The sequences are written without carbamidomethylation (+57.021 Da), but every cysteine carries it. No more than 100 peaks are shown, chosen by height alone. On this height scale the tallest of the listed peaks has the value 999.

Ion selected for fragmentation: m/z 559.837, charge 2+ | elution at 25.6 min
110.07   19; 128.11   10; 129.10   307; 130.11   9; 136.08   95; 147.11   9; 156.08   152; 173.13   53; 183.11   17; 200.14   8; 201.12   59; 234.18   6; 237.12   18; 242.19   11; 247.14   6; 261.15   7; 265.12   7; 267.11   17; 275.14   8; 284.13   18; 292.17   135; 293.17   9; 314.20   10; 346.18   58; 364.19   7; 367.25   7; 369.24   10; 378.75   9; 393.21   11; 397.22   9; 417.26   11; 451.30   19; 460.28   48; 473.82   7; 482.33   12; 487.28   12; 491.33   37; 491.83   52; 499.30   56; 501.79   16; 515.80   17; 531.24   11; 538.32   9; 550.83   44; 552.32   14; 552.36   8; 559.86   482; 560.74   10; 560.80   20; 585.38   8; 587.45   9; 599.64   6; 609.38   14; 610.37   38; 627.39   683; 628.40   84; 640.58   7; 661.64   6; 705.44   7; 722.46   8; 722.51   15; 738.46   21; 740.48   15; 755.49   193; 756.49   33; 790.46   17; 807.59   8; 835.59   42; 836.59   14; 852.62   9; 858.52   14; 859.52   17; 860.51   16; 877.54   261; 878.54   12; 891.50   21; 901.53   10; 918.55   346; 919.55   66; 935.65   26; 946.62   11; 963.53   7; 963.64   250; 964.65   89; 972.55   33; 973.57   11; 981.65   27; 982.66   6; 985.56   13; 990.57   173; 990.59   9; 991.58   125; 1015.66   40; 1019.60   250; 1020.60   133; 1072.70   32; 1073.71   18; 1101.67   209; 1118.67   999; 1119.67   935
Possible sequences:
#1 VTYKPLRNK	99%
Chemical formula: C51H87N15O13 | Calculated mass: 1117.6608 Da | Matched intensity: 59% | Bond coverage: 7 of 8 | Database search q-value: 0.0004 | Source protein: Cytosolic iron-sulfur assembly component 3 (CIAO3, Q9H6Q4) | Location: 339-347 | Protein's organism: Homo sapiens | Observed mass: 1117.659 Da
Assigned peaks:
129.10,y1-H2O
130.11,y1-H2O isotope
136.08,Y immonium
147.11,y1
173.13,a2
183.11,b2-H2O
201.12,b2
261.15,y2
314.20,y5++
346.18,b3-H2O
364.19,b3
367.25,PLR internal
393.21,TYK internal
417.26,y3
501.79,y8-NH3++
550.83,prec-H2O++
610.37,y5-NH3
627.39,y5
628.40,y5 isotope
738.46,y6-NH3
755.49,y6
756.49,y6 isotope
858.52,b7
918.55,y7
919.55,y7 isotope
1019.60,y8
1118.67,prec
1119.67,prec isotope
Likely also present: KLPRKVLQH, charge 2, m/z 559.86; its peaks: y1 156.08, b2 242.19, y2 284.13, y3 397.22, b7 835.59, y7 877.54, b8 963.64

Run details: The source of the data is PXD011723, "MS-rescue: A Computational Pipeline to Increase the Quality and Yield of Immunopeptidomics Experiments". Species sampled: Homo sapiens. Detergent lysis, W6/32 anti-HLA class I immunoprecipitation, acid elution, reversed-phase prefractionation pooled into two fractions (odd/even), nano-UPLC-MS/MS on Orbitrap Fusion Lumos, unspecific cleavage, label-free. Digestion: none; peptides measured without protease treatment. Acquisition instrument: Orbitrap Fusion Lumos.